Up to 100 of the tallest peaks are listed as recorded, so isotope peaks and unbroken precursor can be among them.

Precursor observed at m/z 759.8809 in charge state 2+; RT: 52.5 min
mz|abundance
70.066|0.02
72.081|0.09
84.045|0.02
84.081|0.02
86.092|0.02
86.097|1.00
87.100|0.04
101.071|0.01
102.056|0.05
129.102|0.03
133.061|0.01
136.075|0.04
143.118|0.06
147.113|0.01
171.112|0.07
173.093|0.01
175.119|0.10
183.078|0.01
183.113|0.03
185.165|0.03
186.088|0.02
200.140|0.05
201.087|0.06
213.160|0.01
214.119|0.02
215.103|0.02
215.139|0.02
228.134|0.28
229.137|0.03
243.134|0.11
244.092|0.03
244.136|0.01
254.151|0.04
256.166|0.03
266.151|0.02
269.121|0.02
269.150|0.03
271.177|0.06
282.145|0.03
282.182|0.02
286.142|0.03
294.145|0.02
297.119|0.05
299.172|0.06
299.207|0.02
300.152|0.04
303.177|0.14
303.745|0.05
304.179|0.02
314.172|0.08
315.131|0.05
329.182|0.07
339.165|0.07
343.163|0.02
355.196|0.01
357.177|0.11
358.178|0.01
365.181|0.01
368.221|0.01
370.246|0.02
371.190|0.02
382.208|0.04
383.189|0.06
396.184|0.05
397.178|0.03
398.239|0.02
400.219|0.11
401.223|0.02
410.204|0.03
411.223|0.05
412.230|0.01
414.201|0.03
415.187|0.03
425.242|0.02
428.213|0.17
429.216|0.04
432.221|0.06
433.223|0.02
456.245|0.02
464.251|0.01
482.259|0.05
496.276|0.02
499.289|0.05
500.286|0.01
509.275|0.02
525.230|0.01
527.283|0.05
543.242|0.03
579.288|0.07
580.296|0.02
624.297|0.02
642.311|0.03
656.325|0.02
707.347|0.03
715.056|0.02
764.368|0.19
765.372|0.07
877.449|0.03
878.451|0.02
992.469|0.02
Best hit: GGLEAVDIGQFEGAR, confident, 99%
Chemical formula: C65H103N19O23
Precursor mass error: -0.1 ppm
Intensity explained: 74%
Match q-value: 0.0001
Organism: Fructobacillus tropaeoli
Measured neutral mass: 1517.747 Da
Fragment ions:
| m/z | ion |
|---|---|
| 72.081 | imm(V) |
| 84.045 | imm(E-H2O) |
| 86.097 | imm(L/I) |
| 87.100 | imm(L/I) iso1 |
| 101.071 | imm(Q) |
| 102.056 | imm(E) |
| 143.118 | int GL-CO |
| 171.112 | int GL |
| 173.093 | int EA-CO |
| 175.119 | y1 |
| 183.078 | int EA-H2O |
| 186.088 | int GQ |
| 200.140 | a3 |
| 201.087 | int EA |
| 215.103 | int VD |
| 215.139 | int LE-CO |
| 228.134 | b3 |
| 229.137 | b3 iso1 |
| 243.134 | int LE |
| 244.136 | int LE iso1 |
| 286.142 | int AVD |
| 299.172 | int IGQ |
| 303.177 | y3 |
| 304.179 | y3 iso1 |
| 314.172 | int LEA |
| 329.182 | a4 |
| 339.165 | b4-H2O |
| 357.177 | b4 |
| 358.178 | b4 iso1 |
| 371.190 | int GLEA |
| 400.219 | a5 |
| 401.223 | a5 iso1 |
| 410.204 | b5-H2O |
| 414.201 | int DIGQ |
| 428.213 | b5 |
| 429.216 | b5 iso1 |
| 432.221 | y4 |
| 433.223 | y4 iso1 |
| 499.289 | a6 |
| 509.275 | b6-H2O |
| 527.283 | b6 |
| 579.288 | y5 |
| 580.296 | y5 iso1 |
| 624.297 | b7-H2O |
| 642.311 | b7 |
| 707.347 | y6 |
| 764.368 | y7 |
| 765.372 | y7 iso1 |
| 877.449 | y8 |
| 878.451 | y8 iso1 |

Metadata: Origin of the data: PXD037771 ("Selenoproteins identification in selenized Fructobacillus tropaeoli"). The specimen is from Fructobacillus tropaeoli. Digestion enzyme: trypsin. Fragmentation: HCD; instrument: Q Exactive HF.